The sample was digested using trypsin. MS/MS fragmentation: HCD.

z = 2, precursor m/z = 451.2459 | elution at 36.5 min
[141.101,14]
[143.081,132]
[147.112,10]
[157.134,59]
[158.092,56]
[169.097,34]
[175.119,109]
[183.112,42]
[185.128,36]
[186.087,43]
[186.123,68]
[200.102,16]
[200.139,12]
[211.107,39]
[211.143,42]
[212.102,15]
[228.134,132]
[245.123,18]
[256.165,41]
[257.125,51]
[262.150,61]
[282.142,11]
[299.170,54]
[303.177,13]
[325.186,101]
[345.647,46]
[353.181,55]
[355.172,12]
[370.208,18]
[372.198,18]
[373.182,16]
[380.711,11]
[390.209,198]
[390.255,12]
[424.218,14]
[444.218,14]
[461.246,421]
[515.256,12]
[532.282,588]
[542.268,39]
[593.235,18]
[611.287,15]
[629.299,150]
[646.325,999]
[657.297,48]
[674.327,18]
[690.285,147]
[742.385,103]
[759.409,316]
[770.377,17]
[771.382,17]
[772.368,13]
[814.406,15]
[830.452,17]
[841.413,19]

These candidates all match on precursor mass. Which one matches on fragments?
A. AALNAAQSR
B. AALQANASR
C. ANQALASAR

AALNAAQSR, candidate A.

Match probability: 0.99
Annotated peaks: 143.081 is b2, 157.134 is int AL-28, 158.092 is y1-17, 175.119 is y1, 185.128 is int AL, 186.087 is int NA, 200.102 is int AQ, 200.139 is int LN-28, 228.134 is int LN, 245.123 is y2-17, 256.165 is b3, 257.125 is int NAA, 262.150 is y2, 299.170 is int ALN, 353.181 is b4-17, 370.208 is b4, 372.198 is y3-18, 373.182 is y3-17, 390.209 is y3, 424.218 is b5-17, 444.218 is y4-17, 461.246 is y4, 515.256 is y5-17, 532.282 is y5, 629.299 is y6-17, 646.325 is y6, 742.385 is y7-17, 759.409 is y7, 830.452 is y8